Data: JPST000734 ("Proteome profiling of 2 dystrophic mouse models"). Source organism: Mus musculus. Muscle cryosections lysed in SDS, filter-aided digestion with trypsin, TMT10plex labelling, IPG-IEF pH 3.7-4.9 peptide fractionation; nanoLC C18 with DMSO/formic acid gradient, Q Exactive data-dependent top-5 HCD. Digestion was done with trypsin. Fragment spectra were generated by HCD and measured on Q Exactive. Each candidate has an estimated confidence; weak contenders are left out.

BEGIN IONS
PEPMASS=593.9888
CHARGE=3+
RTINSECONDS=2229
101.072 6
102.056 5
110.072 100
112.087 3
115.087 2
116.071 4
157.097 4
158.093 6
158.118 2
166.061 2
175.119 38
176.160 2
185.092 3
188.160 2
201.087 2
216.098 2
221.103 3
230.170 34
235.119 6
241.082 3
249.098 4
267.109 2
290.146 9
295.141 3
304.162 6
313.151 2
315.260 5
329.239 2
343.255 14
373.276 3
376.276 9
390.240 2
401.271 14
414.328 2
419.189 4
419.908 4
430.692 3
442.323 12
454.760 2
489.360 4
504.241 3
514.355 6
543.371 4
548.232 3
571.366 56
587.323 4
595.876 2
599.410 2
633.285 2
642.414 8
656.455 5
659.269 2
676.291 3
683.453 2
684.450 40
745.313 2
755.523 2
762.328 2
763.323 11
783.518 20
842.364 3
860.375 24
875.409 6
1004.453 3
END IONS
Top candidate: (+229.16)-LVEIVHPSQEEDR [firm]
PTMs: a TMT 6/10/11-plex tag on the N-terminus; Formula: C74[13C]4H127N20[15N]O26; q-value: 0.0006; Protein's organism: Mus musculus; Precursor neutral mass: 1778.945 Da; Order not fixed by the main ion series: none
Peak identities:
101.072 → Q immonium
102.056 → E immonium
110.072 → H immonium
112.087 → R-NH3 immonium
157.097 → PS-CO internal
158.093 → y1-NH3
175.119 → y1
185.092 → PS internal
216.098 → SQ internal
230.170 → tag ion
235.119 → HP internal
290.146 → y2
295.141 → PSQ-H2O internal
313.151 → PSQ internal
315.260 → a1
343.255 → b1
414.328 → a2
419.189 → y3
430.692 → y7²⁺
442.323 → b2
543.371 → a3
548.232 → y4
571.366 → b3
656.455 → a4
659.269 → y5-NH3
676.291 → y5
684.450 → b4
745.313 → y6-H2O
755.523 → a5
763.323 → y6
783.518 → b5
842.364 → y7-H2O
860.375 → y7